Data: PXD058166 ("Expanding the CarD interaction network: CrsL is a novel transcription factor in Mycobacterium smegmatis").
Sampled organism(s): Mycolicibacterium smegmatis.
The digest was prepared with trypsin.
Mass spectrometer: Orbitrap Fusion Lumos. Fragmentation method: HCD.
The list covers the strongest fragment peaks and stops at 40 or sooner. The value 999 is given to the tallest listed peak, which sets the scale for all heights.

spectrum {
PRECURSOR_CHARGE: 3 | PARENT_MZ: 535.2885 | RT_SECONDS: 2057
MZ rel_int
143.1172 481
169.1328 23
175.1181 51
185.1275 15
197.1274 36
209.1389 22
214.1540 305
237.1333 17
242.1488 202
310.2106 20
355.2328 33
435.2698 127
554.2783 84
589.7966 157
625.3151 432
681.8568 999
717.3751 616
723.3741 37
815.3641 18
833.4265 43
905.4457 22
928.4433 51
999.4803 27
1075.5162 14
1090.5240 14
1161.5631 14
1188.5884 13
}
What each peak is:
175.12	y1
435.27	y3
554.28	y9^2
589.80	y10^2
625.32	y11^2
681.86	y12^2
717.38	y13^2
242.15	b2
355.23	b3
905.45	y7-17
1090.52	y9-17
1161.56	y10-17
143.12	a1
214.15	a2
185.13	int AL
Interpretation: [Carbamidomethyl]-IALAAGQSREDFLR, high
Modifications: carbamidomethylation on the N-terminus; Formula: C69H114N22O22; Calculated mass: 1602.8478 Da; Matched intensity: 92%; Bond coverage: 7 of 13; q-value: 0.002; Source protein: Probable M18 family aminopeptidase 2 (apeB, I7FLC6); Position in protein: 278-291; Precursor neutral mass: 1602.844 Da